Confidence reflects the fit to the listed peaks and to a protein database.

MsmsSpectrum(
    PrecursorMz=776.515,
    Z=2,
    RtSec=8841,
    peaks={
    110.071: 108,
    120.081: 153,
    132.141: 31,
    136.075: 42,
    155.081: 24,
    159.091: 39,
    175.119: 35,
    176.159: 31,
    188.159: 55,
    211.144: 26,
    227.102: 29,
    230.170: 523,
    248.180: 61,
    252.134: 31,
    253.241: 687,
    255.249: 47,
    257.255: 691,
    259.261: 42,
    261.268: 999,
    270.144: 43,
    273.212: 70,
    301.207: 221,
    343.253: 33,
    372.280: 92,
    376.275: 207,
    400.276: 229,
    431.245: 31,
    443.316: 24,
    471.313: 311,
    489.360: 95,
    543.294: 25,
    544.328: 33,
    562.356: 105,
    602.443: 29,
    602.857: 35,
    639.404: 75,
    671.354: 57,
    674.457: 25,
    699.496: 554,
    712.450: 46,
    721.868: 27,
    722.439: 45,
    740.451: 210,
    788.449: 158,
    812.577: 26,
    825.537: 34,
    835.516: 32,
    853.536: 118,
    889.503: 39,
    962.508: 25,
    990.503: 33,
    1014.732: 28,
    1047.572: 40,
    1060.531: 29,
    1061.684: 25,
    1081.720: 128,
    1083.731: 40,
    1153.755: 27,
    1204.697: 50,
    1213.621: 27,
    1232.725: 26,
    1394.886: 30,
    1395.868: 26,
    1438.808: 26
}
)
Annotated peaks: 230.170 = intact tag; 252.134 = int PAT-H2O; 270.144 = int PAT; 273.212 = a1; 301.207 = b1; 372.280 = a2; 376.275 = y1; 400.276 = b2; 443.316 = a3; 471.313 = b3; 489.360 = y2; 602.443 = y3; 639.404 = b5; 699.496 = y4; 722.439 = b6-H2O; 740.451 = b6; 812.577 = y5; 825.537 = a7; 835.516 = b7-H2O; 853.536 = b7; 1081.720 = y8
Likeliest peptide: [+229.1629]-AVAPATIPILK[+229.1629]
Reliability: confident
Mods: a TMT 6/10/11-plex tag on the N-terminus and a TMT 6/10/11-plex tag on K11
Formula: C68[13C]8H132N14[15N]2O17
Theoretical neutral mass: 1551.0165 Da
Explained intensity: 43%
Bond coverage: 9 of 10
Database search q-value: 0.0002
Source protein: Mitochondria-eating protein C-terminal domain-containing protein (MGAL_10B048980, A0A8B6BW48)
Location: 479-489
Residues whose order the peaks leave open: P4-A5

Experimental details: Sample: Mytilus galloprovincialis. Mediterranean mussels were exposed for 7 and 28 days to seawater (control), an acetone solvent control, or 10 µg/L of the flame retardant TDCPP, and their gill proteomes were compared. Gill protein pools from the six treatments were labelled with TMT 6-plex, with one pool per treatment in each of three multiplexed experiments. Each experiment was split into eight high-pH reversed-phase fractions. Recorded for this sample: run type: fraction series; material: gills; mixed conditions: control, solvent control (acetone) and TDCPP 10 µg/L at 7 and 28 days; extract: high pH reversed-phase peptide fraction; fraction: fraction 7. The digestion used trypsin. The data come from LTQ Orbitrap Elite.